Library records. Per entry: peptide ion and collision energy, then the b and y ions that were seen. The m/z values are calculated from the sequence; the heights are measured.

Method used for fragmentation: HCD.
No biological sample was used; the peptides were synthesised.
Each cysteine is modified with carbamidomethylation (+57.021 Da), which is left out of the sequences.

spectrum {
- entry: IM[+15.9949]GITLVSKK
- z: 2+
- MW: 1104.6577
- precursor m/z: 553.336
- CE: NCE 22
"mz","rel_int","ion"
"147.113","10.8","y1"
"261.127","69.0","b2"
"275.208","4.3","y2"
"318.148","11.2","b3"
"362.240","18.7","y3"
"423.276","2.6","y8 2+"
"431.232","13.7","b4"
"461.308","6.9","y4"
"480.283","1.2","b9 2+"
"496.794","86.4","y9 2+"
"532.280","3.4","b5"
"574.392","7.1","y5"
"645.364","3.7","b6"
"675.440","33.3","y6"
"744.432","6.7","b7"
"788.524","4.8","y7"
"831.464","1.9","b8"
"845.545","100.0","y8"
"959.559","4.6","b9"
"992.581","9.8","y9"
}

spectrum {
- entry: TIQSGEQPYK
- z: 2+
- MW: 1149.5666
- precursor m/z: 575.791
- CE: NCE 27
"mz","rel_int","ion"
"147.113","6.0","y1"
"215.139","39.7","b2"
"310.176","2.4","y2"
"343.198","11.9","b3"
"361.179","0.9","y6 2+"
"407.229","30.8","y3"
"430.230","2.3","b4"
"468.725","29.6","y8 2+"
"525.267","4.6","y9 2+"
"535.287","7.6","y4"
"616.294","1.2","b6"
"664.330","3.5","y5"
"721.352","20.8","y6"
"744.352","1.5","b7"
"808.384","66.7","y7"
"936.442","100.0","y8"
"1004.468","0.9","b9"
"1049.526","0.9","y9"
}

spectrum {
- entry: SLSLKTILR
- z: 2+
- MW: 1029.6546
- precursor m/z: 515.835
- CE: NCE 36
"mz","rel_int","ion"
"175.119","23.6","y1"
"201.123","42.1","b2"
"288.155","25.8","b3"
"288.203","5.6","y2"
"315.719","10.7","y5 2+"
"372.261","4.4","y6 2+"
"401.239","0.5","b4"
"401.287","10.7","y3"
"415.777","30.8","y7 2+"
"472.319","8.9","y8 2+"
"502.335","73.3","y4"
"630.430","74.6","y5"
"743.514","32.2","y6"
"830.546","100.0","y7"
"943.630","1.1","y8"
}

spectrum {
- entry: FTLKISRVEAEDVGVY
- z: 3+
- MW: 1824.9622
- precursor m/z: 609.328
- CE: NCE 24
"mz","rel_int","ion"
"182.081","79.5","y1"
"249.123","1.3","b2"
"281.150","4.0","y2"
"338.171","1.0","y3"
"490.302","0.4","b4"
"537.819","0.3","b9 2+"
"573.338","0.7","b10 2+"
"637.859","1.8","b11 2+"
"695.372","15.2","b12 2+"
"744.906","11.0","b13 2+"
"773.417","100.0","b14 2+"
"822.951","65.4","b15 2+"
"846.520","0.5","b7"
"945.588","0.5","b8"
"1074.631","0.6","b9"
"1145.668","0.5","b10"
"1274.710","0.3","b11"
"1545.827","0.7","b14"
}

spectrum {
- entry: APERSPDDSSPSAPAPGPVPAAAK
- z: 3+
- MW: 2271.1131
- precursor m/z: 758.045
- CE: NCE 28
"mz","rel_int","ion"
"147.113","3.0","y1"
"169.097","15.0","b2"
"218.150","4.6","y2"
"289.187","2.0","y3"
"298.140","2.4","b3"
"327.203","5.7","y7 2+"
"404.240","100.0","y9 2+"
"439.758","5.2","y10 2+"
"454.241","2.7","b4"
"457.277","23.6","y5"
"478.209","2.7","b9 2+"
"488.285","35.1","y11 2+"
"521.725","6.3","b10 2+"
"523.803","7.0","y12 2+"
"541.273","4.8","b5"
"570.252","4.1","b11 2+"
"613.768","14.4","b12 2+"
"615.846","24.9","y14 2+"
"649.286","22.9","b13 2+"
"653.398","8.7","y7"
"697.813","14.2","b14 2+"
"710.420","9.9","y8"
"733.331","15.6","b15 2+"
"753.353","6.6","b7"
"807.472","97.7","y9"
"868.380","9.6","b8"
"878.509","11.1","y10"
"955.412","6.7","b9"
"975.562","87.3","y11"
"1042.444","34.9","b10"
"1046.599","3.3","y12"
"1133.631","4.2","y13"
"1226.528","6.0","b12"
"1230.684","3.6","y14"
"1297.566","37.5","b13"
"1465.655","11.0","b15"
}

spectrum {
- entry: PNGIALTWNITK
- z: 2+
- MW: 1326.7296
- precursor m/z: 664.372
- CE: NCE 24
"mz","rel_int","ion"
"147.113","11.3","y1"
"212.103","29.9","b2"
"248.160","11.6","y2"
"269.124","25.1","b3"
"382.208","32.3","b4"
"453.246","9.4","b5"
"475.287","6.0","y4"
"566.330","16.3","b6"
"661.367","15.5","y5"
"762.414","33.3","y6"
"875.499","38.0","y7"
"946.536","100.0","y8"
"1059.620","10.4","y9"
"1116.641","42.7","y10"
}

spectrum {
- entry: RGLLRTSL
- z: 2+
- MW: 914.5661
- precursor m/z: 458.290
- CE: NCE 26
"mz","rel_int","ion"
"132.102","56.9","y1"
"219.134","65.3","y2"
"298.703","100.0","b5 2+"
"320.182","19.0","y3"
"327.214","23.7","b3"
"349.227","47.3","b6 2+"
"392.743","87.3","b7 2+"
"440.298","38.4","b4"
"476.283","35.4","y4"
"702.451","14.9","y6"
"759.472","99.9","y7"
}

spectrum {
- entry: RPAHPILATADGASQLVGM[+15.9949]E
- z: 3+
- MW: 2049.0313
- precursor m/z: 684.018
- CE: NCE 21
"mz","rel_int","ion"
"148.060","5.9","y1"
"254.161","0.8","b2"
"295.096","13.1","y2"
"336.701","3.5","b6 2+"
"352.117","53.0","y3"
"393.243","3.8","b7 2+"
"428.761","4.8","b8 2+"
"451.186","19.2","y4"
"462.257","2.3","b4"
"479.285","4.3","b9 2+"
"514.804","4.3","b10 2+"
"564.270","7.3","y5"
"572.317","10.0","b11 2+"
"600.828","6.7","b12 2+"
"636.346","13.2","b13 2+"
"679.862","7.4","b14 2+"
"692.328","2.6","y6"
"743.892","27.2","b15 2+"
"779.360","4.8","y7"
"785.478","0.8","b7"
"800.434","57.9","b16 2+"
"849.968","100.0","b17 2+"
"878.479","22.1","b18 2+"
"907.419","2.9","y9"
"951.996","10.8","b19 2+"
"1022.446","1.9","y10"
"1093.483","0.9","y11"
"1143.627","1.0","b11"
"1194.531","1.2","y12"
}

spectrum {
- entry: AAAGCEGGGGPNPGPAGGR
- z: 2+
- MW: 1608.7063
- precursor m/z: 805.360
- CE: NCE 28
"mz","rel_int","ion"
"143.081","3.6","b2"
"175.119","3.3","y1"
"214.119","3.4","b3"
"232.140","5.3","y2"
"271.140","3.7","b4"
"289.162","14.2","y3"
"360.199","2.4","y4"
"431.171","6.2","b5"
"457.252","21.6","y5"
"514.273","10.1","y6"
"525.757","1.2","y13 2+"
"560.213","8.4","b6"
"590.279","2.1","y14 2+"
"611.326","100.0","y7"
"617.235","3.7","b7"
"670.294","5.9","y15 2+"
"674.256","4.1","b8"
"698.805","15.2","y16 2+"
"725.369","4.1","y8"
"731.278","4.8","b9"
"734.323","19.8","y17 2+"
"769.842","2.6","y18 2+"
"788.299","8.6","b10"
"822.422","21.2","y9"
"879.443","15.9","y10"
"936.465","14.4","y11"
"993.486","14.8","y12"
"999.395","24.6","b12"
"1050.508","39.4","y13"
"1096.448","1.5","b13"
"1153.469","5.3","b14"
"1179.550","17.1","y14"
"1250.522","0.9","b15"
"1321.559","3.0","b16"
"1339.581","3.6","y15"
"1378.580","1.3","b17"
"1396.602","4.5","y16"
"1467.639","1.9","y17"
}

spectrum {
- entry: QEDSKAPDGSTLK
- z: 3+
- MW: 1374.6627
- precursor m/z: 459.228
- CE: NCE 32
"mz","rel_int","ion"
"147.113","45.3","y1"
"359.193","30.6","y7 2+"
"502.275","16.5","y10 2+"
"505.298","28.7","y5"
"559.788","23.0","y11 2+"
"588.262","11.8","b5"
"615.286","17.6","b12 2+"
"620.325","15.7","y6"
"624.309","13.6","y12 2+"
"717.378","100.0","y7"
"788.415","58.0","y8"
"916.510","9.1","y9"
}

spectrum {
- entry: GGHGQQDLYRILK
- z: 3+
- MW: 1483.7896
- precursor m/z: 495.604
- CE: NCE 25
"mz","rel_int","ion"
"115.050","1.2","b2"
"147.113","36.9","y1"
"252.109","27.1","b3"
"260.197","5.8","y2"
"309.131","7.1","b4"
"340.641","13.4","b7 2+"
"373.281","2.1","y3"
"403.268","52.4","y6 2+"
"437.189","8.8","b5"
"460.782","3.2","y7 2+"
"524.811","6.0","y8 2+"
"529.382","7.0","y4"
"556.765","39.3","b10 2+"
"565.248","3.1","b6"
"588.840","6.6","y9 2+"
"613.307","70.6","b11 2+"
"617.351","100.0","y10 2+"
"669.849","65.8","b12 2+"
"680.275","38.2","b7"
"685.881","6.7","y11 2+"
"692.445","36.5","y5"
"793.359","3.5","b8"
"805.529","10.3","y6"
"920.556","10.1","y7"
}